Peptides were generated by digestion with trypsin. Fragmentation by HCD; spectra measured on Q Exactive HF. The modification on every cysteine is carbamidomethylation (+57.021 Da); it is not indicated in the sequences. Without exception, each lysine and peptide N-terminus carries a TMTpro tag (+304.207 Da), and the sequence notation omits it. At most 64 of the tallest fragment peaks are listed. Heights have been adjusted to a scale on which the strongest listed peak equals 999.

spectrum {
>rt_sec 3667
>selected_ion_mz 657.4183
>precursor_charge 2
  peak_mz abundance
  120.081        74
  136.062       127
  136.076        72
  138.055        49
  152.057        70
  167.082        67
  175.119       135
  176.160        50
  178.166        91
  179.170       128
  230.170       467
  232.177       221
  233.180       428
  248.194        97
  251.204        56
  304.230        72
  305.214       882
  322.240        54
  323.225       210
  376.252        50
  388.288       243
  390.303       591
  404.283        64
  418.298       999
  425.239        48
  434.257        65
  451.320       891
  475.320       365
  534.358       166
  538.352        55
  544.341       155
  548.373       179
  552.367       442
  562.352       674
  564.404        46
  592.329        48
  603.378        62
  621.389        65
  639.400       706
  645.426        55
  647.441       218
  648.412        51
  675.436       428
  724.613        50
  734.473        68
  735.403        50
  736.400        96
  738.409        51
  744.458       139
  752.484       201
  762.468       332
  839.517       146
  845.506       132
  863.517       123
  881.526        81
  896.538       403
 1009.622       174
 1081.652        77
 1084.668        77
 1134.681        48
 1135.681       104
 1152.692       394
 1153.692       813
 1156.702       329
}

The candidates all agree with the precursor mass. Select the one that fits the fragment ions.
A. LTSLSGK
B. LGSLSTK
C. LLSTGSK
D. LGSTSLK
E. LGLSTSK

Which one? B, LGSLSTK.

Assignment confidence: 0.99
Fragment assignments:
451.320  y1 +K
552.367  y2 +T
639.400  y3 +S
752.484  y4 +L
839.517  y5 +S
896.538  y6 +G
418.298  b1 +L
475.320  b2 +G
562.352  b3 +S
675.436  b4 +L
762.468  b5 +S
863.517  b6 +T
621.389  y3-H2O
734.473  y4-H2O
544.341  b3-H2O
744.458  b5-H2O
845.506  b6-H2O
390.303  a1
534.358  a3
647.441  a4
648.412  parent-H2O^2+
305.214  intact tag